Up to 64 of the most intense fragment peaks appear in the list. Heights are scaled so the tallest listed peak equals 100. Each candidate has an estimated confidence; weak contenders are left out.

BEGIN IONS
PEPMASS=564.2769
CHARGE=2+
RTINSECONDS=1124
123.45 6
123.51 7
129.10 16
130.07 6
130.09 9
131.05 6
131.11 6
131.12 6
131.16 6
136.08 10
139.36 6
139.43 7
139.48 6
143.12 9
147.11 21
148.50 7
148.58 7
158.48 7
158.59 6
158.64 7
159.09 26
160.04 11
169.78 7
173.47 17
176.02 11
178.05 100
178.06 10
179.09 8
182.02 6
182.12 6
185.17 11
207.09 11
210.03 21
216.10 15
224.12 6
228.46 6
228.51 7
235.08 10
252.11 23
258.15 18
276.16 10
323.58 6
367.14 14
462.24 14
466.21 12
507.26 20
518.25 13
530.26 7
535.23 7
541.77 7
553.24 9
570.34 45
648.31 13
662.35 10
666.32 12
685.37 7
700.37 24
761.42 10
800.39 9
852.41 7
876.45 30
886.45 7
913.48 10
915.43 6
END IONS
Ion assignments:
147.11 y1+ +K
276.16 y2+ +E
462.24 y3+ +W
662.35 y5+ +SL
761.42 y6+ +V
876.45 y7+ +D
507.26 y8++ +H
252.11 b2+ +(+57.02)-GH
367.14 b3+ +D
466.21 b4+ +V
553.24 b5+ +S
666.32 b6+ +L
852.41 b7+ +W
129.10 y1-H2O+
130.09 y1-NH3+
258.15 y2-H2O+
535.23 b5-H2O+
648.31 b6-H2O+
224.12 a2+
159.09 imm W
Suggested sequence: (+57.02)-GHDVSLWEK
ID confidence: 0.80
Lower-ranked matches: GH(+57.02)DVSLWEK (0.05)
Same sequence; the site is what is uncertain.

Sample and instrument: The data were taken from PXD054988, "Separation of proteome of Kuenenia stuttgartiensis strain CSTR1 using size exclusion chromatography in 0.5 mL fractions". Sampled organism(s): Candidatus Kuenenia stuttgartensis. Cell extract of the anammox bacterium Kuenenia stuttgartiensis strain CSTR1 was separated by size exclusion chromatography into 0.5 mL fractions. Each fraction and the crude extract were analysed by shotgun proteomics to map protein elution profiles. The sample: run type: fraction series; strain: CSTR1; material: cell extract; extract: size exclusion fraction F18 (0.5 mL); fraction: F18. Digestion: trypsin. Instrument and fragmentation method: Orbitrap Fusion, HCD.